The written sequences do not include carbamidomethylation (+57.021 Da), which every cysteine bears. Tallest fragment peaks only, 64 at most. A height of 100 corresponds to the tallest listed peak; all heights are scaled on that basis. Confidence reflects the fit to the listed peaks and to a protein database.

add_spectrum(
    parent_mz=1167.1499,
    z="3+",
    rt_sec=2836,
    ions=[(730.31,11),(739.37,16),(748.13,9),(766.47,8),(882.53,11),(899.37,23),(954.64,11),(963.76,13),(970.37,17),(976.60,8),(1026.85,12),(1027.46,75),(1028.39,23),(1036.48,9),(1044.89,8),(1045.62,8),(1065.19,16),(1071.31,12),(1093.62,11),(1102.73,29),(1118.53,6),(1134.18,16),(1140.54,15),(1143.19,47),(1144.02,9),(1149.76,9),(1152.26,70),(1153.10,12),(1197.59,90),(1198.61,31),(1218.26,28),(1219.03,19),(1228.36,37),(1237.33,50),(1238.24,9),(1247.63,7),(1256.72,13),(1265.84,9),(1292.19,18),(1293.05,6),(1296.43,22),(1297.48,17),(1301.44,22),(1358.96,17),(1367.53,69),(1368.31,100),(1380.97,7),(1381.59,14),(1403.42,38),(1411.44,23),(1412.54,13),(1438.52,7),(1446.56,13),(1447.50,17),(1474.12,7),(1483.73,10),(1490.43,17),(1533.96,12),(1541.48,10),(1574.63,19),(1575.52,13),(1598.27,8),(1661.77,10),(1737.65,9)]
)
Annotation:
- 739.37: y7
- 899.37: y8 +C
- 970.37: y9 +A
- 1027.46: y10 +G
- 1140.54: y11 +L
- 1197.59: y12 +G
- 1296.43: y13 +V
- 1411.44: y14 +D
- 1574.63: y15 +Y
- 1737.65: y16 +Y
- 976.60: y18 2+ +LT
- 1218.26: y23 2+
- 1367.53: y26 2+ +PSD
- 1403.42: y27 2+ +A
- 1446.56: y28 2+ +S
- 1490.43: y29 2+ +S
- 1533.96: y30 2+ +S
- 1661.77: b18
- 963.76: b20 2+ +TY
- 1044.89: b21 2+ +Y
- 1102.73: b22 2+ +D
- 1237.33: b25 2+ +VGL
- 1265.84: b26 2+ +G
- 1301.44: b27 2+ +A
- 1380.97: b28 2+ +C
- 1598.27: b32 2+
- 1093.62: b22-H2O 2+
- 1143.19: b23-H2O 2+
- 1256.72: b26-H2O 2+
- 1292.19: b27-H2O 2+
- 1474.12: b30-H2O 2+
- 1152.26: b23 2+ or b13
- 1028.39: y10 isotope
- 1198.61: y12 isotope
- 1297.48: y13 isotope
- 1412.54: y14 isotope
- 1575.52: y15 isotope
Peptide call: SSDSGSSSAPSDSHSGDLTYYDVGLGACGFDDTGK
Certainty: 99%
PTMs: only the fixed ones
Calculated monoisotopic mass: 3498.4277 Da
Precursor error: +0.0 ppm
Residues whose order the peaks leave open: S1-G5, P10-D12, S13-D17, G29-D32, T33-K35

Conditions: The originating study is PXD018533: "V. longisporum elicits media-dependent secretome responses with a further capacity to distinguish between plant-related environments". This sample is of Verticillium longisporum origin. Recorded for this sample: strain: Vl43; material: culture supernatant (exoproteome); medium: simulated xylem medium; time: 4 days in test medium after 4 days pre-culture. The digest was prepared with trypsin. MS/MS on LTQ Orbitrap Velos, fragmentation by CID. MS2 resolution: low (0.5 m/z tolerance).